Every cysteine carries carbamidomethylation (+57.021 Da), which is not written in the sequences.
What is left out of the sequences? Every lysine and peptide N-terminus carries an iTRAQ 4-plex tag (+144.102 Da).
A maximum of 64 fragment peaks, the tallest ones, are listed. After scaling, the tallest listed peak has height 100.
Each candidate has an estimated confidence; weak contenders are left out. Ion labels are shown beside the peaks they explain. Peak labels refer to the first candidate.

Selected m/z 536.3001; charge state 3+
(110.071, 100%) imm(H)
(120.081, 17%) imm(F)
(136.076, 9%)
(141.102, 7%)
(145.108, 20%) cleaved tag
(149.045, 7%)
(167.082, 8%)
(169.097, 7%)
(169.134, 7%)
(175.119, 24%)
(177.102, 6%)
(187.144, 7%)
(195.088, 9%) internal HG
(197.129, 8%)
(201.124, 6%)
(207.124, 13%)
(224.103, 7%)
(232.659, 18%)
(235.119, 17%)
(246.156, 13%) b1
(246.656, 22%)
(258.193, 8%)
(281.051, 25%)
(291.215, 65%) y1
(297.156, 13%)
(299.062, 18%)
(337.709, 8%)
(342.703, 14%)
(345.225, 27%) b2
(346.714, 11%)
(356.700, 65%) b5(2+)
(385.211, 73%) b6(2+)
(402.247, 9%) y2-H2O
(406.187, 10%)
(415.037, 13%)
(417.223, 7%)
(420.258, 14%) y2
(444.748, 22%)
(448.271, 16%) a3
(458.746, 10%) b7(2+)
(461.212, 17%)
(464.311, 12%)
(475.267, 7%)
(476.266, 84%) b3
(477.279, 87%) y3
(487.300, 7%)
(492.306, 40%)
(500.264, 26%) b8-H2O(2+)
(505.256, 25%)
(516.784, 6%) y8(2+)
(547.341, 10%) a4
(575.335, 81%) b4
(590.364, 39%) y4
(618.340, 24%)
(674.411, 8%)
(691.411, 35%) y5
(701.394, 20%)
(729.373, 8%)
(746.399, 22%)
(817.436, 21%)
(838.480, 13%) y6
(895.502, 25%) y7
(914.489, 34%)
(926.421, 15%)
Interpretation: TVMVHGFTLGEK 99%
PTMs: only the fixed ones; Molecular formula: C67[13C]6H119N17[15N]2O19S; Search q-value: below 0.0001; Organism: Mus musculus; Measured neutral mass: 1605.878 Da

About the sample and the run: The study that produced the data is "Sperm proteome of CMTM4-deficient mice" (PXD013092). The specimen is from Mus musculus. Digestion of the proteins employed trypsin. Which instrument? Q Exactive.